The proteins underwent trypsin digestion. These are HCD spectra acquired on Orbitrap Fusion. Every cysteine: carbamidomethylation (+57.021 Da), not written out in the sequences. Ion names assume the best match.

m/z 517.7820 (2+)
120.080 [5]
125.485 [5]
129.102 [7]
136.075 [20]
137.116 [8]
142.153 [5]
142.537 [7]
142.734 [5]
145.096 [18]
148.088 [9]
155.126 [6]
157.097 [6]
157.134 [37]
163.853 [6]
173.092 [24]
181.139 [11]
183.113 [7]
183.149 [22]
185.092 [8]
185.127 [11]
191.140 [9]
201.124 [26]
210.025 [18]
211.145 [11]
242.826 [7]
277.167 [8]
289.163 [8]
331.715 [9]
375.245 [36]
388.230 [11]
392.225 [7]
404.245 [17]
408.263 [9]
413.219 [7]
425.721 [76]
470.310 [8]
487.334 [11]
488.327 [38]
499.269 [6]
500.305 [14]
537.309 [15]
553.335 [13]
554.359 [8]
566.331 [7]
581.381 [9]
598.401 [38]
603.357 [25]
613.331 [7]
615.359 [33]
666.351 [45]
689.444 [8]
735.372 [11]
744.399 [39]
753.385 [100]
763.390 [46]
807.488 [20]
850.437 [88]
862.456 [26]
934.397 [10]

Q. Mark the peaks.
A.
mz,ion
181.139,y1
408.263,y3
537.309,y4
666.351,y5
753.385,y6
850.437,y7
425.721,y7(2+)
185.127,b2
735.372,y6-H2O
157.134,a2

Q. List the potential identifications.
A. ALPSEELNR[Label:13C(6)] (99%)

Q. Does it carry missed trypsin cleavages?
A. No, none.